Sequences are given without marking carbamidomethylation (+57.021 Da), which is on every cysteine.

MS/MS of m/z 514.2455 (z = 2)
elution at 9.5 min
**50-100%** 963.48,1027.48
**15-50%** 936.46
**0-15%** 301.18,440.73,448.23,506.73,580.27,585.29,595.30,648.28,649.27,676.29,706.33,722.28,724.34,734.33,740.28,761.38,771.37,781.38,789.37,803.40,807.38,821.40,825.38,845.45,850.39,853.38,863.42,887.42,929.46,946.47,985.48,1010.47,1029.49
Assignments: 440.73 (y_6++) | 448.23 (y_3) | 595.30 (y_4) | 676.29 (b_5-CH4SO) | 706.33 (y_5-H2O) | 722.28 (b_5-H2O) | 724.34 (y_5) | 740.28 (b_5) | 789.37 (b_6-CH4SO) | 853.38 (b_6) | 863.42 (y_6-NH3) | 1027.48 (precursor)
Best candidate: M[Oxidation]REFCIR (90%)
Elemental formula: C42H70N14O12S2; Mass error: +2.5 ppm; Intensity explained: 38%; Bonds covered: 6 of 6; Taxon: Mus musculus; Observed mass: 1026.476 Da; Order not fixed by the main ion series: none

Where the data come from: Sample from Mus musculus. Sample conditions: extract: BONCAT-labelled protein enrichment (DBCO beads). The digestion used trypsin. Instrument: timsTOF Pro.